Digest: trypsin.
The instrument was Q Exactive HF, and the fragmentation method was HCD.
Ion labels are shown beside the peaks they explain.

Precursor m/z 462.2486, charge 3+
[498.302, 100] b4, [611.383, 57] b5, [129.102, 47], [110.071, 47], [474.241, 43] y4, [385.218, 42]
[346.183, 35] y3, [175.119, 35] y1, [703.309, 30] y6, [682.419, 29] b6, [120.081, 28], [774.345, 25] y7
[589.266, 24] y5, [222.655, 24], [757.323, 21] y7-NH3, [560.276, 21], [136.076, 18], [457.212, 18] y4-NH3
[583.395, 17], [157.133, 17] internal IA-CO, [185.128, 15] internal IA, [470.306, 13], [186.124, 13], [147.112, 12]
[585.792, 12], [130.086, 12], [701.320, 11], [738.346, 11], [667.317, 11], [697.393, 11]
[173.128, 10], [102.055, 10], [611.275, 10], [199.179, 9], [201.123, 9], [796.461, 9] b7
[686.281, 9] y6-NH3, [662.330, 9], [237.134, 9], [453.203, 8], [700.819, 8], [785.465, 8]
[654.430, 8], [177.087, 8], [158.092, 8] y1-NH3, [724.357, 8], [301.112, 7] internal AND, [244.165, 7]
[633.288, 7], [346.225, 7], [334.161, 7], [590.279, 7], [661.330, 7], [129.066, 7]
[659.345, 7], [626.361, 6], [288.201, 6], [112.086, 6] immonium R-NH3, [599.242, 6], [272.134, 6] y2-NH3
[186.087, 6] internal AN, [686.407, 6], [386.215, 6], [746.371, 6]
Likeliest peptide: [Acetyl]-KVDIIANDQGNR [90%]
Elemental formula: C57H97N19O21
Calculated mass: 1383.7106 Da
Explained intensity: 47%
Cleavages seen: 7 of 11
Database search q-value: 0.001
Observed mass: 1383.724 Da
Residues whose order the peaks leave open: K1-I4, G10-N11